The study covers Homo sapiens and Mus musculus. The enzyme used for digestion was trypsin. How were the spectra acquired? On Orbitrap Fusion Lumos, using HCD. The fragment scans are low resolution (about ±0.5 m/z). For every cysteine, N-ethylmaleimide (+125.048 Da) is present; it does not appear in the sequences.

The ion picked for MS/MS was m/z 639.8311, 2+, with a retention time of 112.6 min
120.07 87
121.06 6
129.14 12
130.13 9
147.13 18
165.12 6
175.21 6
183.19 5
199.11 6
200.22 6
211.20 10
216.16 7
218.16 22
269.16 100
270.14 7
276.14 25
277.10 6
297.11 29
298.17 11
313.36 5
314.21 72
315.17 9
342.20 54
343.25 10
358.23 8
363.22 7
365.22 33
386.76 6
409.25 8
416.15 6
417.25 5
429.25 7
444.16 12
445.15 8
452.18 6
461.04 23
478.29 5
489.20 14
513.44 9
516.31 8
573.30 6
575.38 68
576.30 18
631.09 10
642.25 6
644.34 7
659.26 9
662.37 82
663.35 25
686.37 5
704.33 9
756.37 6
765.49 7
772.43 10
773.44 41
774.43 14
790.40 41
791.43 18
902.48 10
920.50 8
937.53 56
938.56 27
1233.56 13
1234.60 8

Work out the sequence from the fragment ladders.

A neutral mass of 1277.648 Da follows from the precursor at m/z 639.8311 with charge 2+.

y ions in order from the C-terminus, measured from water plus a proton (19.018):
y1 147.13: +128.11 = K/Q
y2 218.16: +71.03 = A
y3 365.22: +147.06 = F
y4 478.29: +113.07 = L/I
y5 575.38: +97.09 = P
y6 662.37: +86.99 = S
y7 790.40: +128.03 = K/Q
y8 937.53: +147.13 = F
MH+ minus the last y ion: 341.12 = a gap (could be C(+125.05) + L/I, in either order)

For the b series, read from the N-terminus and start from a proton (1.007):
b2 342.20: +341.19 = a gap (could be C(+125.05) + L/I, in either order)
b3 489.20: +147.00 = F
b5 704.33: +215.13 = a gap (could be K/Q + S, or N + T, in either order)

What the steps support is [341.19 Da]F(K/Q)SPLFA(K/Q); they leave the rest open. Each L may be isoleucine.

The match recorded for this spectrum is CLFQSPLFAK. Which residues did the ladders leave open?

341.19: C(+125.05)L, 341.141 by calculation
Its calculated mass is 1277.648 Da, and the precursor gives 1277.648.

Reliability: 99%
Assigned peaks: imm(F) (120.07); y6 (662.37); a2 (314.21); y5 (575.38); y8 (937.53); b2 (342.20); y7 (790.40); y3 (365.22); y8 13C (938.56); y6 13C (663.35); y2 (218.16); y1 (147.13); y7 13C (791.43); y5 13C (576.30); b3 (489.20); y1-H2O (129.14); y7-H2O (772.43); p-H2O^2 (631.09); b5 (704.33); y8-NH3 (920.50); y6-H2O (644.34); y7-H2O^2 (386.76); b5-H2O (686.37); y4 (478.29)